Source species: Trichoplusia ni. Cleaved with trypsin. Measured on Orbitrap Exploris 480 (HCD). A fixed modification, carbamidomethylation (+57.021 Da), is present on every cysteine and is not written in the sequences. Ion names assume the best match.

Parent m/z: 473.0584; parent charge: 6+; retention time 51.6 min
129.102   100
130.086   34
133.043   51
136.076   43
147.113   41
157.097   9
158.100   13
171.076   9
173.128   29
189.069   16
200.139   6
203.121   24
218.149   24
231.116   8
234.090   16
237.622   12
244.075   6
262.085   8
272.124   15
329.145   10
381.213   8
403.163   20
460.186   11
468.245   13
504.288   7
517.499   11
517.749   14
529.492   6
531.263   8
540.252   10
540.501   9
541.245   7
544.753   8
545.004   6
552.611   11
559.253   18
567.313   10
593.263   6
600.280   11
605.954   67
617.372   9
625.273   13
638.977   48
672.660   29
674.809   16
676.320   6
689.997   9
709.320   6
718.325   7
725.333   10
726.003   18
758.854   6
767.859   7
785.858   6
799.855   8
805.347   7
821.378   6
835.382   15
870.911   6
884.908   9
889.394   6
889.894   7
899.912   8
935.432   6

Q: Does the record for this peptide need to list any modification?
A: No, none.

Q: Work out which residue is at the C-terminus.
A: The residue is lysine (K).

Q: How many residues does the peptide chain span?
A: 25 residues in total.

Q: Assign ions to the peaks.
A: 129.102: y1-18 | 130.086: y1-17 | 133.043: imm C(cam) | 136.076: imm Y | 147.113: y1 | 157.097: internal GV | 200.139: y2-18 | 203.121: a2 | 218.149: y2 | 231.116: b2 | 234.090: internal CT-28 | 244.075: internal CT-18 | 262.085: internal CT | 272.124: internal VDG | 329.145: internal DGVG | 381.213: y3 | 403.163: b4 | 468.245: y4 | 531.263: a6 | 541.245: b6-18 | 552.611: y14^3 | 559.253: b6 | 567.313: y5 | 605.954: y15^3 | 638.977: y16^3 | 672.660: y17^3 | 726.003: y18^3 | 899.912: y15-17^2

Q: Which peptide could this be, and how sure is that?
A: {"MVDGVGVCTVCARVCHRGHDVSYAK": 0.99}

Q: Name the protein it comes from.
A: Protein purity of essence (LOC113494523, A0A7E5VK81), residues 1764 to 1788.

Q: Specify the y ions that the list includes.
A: y1, y2, y3, y4, y5, y14, y15, y16, y17 and y18.

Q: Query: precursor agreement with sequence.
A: That is an error of +1.0 ppm, since the calculated m/z is 473.0579.